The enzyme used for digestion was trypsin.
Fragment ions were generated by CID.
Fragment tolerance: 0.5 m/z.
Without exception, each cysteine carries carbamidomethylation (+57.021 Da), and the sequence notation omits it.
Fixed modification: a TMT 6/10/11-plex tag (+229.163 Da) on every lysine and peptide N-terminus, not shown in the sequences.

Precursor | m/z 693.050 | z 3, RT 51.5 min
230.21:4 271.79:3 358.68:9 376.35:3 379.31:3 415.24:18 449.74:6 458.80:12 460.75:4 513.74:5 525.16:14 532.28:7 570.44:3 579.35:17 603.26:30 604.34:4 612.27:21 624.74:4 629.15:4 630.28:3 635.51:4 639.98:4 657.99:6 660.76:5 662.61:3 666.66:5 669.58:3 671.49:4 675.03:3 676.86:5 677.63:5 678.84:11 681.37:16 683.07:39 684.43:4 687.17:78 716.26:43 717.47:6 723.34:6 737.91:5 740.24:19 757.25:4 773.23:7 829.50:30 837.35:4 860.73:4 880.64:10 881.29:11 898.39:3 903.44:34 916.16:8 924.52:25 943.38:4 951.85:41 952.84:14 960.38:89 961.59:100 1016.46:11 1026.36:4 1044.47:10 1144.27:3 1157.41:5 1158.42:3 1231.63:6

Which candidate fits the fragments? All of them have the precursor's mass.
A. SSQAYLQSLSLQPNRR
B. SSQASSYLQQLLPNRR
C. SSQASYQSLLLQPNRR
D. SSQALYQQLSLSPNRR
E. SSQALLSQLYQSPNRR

E; SSQALLSQLYQSPNRR. Matched ions (b and y): 8 for A, 8 for B, 8 for C, 13 for D and 19 for E.

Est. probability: 99%
Interpreted peaks:
- b5²⁺, 358.68
- b6²⁺, 415.24
- b7²⁺, 458.80
- y7²⁺, 460.75
- b8-H2O²⁺, 513.74
- y4-NH3, 525.16
- b3, 532.28
- b9²⁺, 579.35
- b4, 603.26
- b4 13C, 604.34
- y5-NH3, 612.27
- y10²⁺, 624.74
- y5, 629.15
- b10²⁺, 660.76
- y11²⁺, 681.37
- precursor-H2O³⁺, 687.17
- b5, 716.26
- y12²⁺, 737.91
- y6-NH3, 740.24
- y6, 757.25
- y13²⁺, 773.23
- b6, 829.50
- y14²⁺, 837.35
- y15²⁺, 881.29
- b7-H2O, 898.39
- y7-NH3, 903.44
- b15²⁺, 951.85
- y8-NH3 or a8, 1016.46
- b8, 1044.47